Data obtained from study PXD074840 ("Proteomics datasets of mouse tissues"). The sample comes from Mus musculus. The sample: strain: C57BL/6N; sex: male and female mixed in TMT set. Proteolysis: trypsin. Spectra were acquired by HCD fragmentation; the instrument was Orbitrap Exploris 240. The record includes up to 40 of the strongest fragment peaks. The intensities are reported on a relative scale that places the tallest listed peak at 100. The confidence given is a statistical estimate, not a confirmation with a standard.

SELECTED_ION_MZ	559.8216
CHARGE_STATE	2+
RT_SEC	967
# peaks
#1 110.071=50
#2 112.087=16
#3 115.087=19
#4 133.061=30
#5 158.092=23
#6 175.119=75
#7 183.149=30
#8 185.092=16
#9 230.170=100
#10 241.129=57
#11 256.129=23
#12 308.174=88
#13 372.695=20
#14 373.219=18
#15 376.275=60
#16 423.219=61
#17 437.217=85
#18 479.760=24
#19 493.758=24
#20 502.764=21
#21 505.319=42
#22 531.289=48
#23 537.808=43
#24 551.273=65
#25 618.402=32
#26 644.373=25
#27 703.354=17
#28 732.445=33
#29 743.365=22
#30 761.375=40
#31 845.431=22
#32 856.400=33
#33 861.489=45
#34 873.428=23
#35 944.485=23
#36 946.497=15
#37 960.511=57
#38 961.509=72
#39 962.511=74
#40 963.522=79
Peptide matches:
1) TRENLEK(tmt) - 0.99
Calculated monoisotopic mass: 1117.6294 Da
Explained intensity: 25%
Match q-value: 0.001
Protein: Caveolae-associated protein 1 (Cavin1, O54724)
Protein positions: 250-256
Precursor neutral mass: 1117.629 Da
Residues whose order the peaks leave open: T1-R2
Assignments:
  112.087 immonium R-NH3
  230.170 whole tag
  241.129 b_2-NH3
  376.275 y_1
  505.319 y_2
  618.402 y_3
  732.445 y_4
  743.365 b_6
  861.489 y_5